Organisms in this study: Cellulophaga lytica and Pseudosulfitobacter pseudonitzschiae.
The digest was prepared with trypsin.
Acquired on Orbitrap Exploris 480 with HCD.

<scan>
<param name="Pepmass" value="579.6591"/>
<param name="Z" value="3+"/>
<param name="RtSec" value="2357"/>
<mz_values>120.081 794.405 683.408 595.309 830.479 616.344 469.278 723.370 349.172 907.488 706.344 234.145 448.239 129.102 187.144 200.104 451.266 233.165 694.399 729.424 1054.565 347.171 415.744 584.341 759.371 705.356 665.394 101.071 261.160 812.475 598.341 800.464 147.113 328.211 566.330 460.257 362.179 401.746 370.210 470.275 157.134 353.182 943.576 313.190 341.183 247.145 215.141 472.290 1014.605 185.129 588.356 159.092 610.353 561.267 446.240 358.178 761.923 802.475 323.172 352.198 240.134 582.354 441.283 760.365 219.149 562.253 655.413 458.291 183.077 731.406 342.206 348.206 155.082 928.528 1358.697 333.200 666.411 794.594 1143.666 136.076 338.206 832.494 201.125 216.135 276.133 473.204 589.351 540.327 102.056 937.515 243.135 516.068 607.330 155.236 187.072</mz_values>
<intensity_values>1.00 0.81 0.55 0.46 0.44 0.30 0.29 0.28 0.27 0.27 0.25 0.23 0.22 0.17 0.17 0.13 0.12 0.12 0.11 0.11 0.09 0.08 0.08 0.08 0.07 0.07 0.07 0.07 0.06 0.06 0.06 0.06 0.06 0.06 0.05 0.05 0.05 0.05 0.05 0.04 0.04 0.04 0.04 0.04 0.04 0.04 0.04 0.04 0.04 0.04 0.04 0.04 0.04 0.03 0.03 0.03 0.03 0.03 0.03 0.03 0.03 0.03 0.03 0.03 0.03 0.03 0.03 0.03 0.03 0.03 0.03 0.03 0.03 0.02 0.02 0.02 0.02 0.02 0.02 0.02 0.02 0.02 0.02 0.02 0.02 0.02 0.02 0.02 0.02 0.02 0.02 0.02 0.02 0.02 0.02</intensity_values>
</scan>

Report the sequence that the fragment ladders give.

The 3+ precursor at m/z 579.6591 corresponds to a neutral mass of 1735.955 Da.

y series (read from the C-terminus; start 19.018, water plus a proton):
y1 147.113: +128.095 = K
y2 234.145: +87.032 = S
y3 349.172: +115.027 = D
y4 448.239: +99.067 = V
y5 595.309: +147.070 = F
y6 723.370: +128.061 = Q
y7 794.405: +71.035 = A
y8 907.488: +113.083 = L/I
y9 1054.565: +147.077 = F
Remainder from the last y ion to MH+: 682.40 = residues left unassigned

b ladder from the N-terminus, baseline proton = 1.007:
b2 215.141: +214.134 = a gap, perhaps L/I + T
b ion 584.341: +369.200 = residues left unassigned
b ion 683.408: +99.067 = V
b ion 830.479: +147.071 = F
b ion 943.576: +113.097 = L/I
b ion 1014.605: +71.029 = A

Together the steps give <gap 214.134><gap 369.200>VFLAQFVDSK, with each open stretch written as its mass. Each L may be isoleucine.

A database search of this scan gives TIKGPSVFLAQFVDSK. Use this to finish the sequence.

214.134 = TI (calculated 214.132)
369.200 = KGPS (calculated 369.201)
Calculated mass 1735.951 Da; observed 1735.955 Da.

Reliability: firm, 99%
Peak identities:
101.07  imm Q
120.08  imm F
129.10  y1-H2O
147.11  y1
155.08  internal GP
157.13  internal LA-CO
185.13  internal LA
187.14  a2
200.10  internal AQ
215.14  b2
216.14  y2-H2O
219.15  internal VF-CO
233.17  internal FL-CO
234.15  y2
247.15  internal VF
261.16  internal FL
276.13  internal QF
313.19  internal LAQ
333.20  b7-H2O(2+)
341.18  internal GPSV
342.21  b7(2+)
347.17  internal AQF
349.17  y3
353.18  y6-H2O(2+)
370.21  internal KGPS
415.74  b8(2+)
446.24  internal AQFV
448.24  y4
460.26  internal FLAQ
472.29  b9(2+)
566.33  b6-H2O
584.34  b6
595.31  y5
655.41  a7
665.39  b7-H2O
683.41  b7
705.36  y6-H2O
706.34  y6-NH3
723.37  y6
761.92  y14(2+)
794.41  y7
812.48  b8-H2O
830.48  b8
907.49  y8
943.58  b9
1014.61  b10
1054.57  y9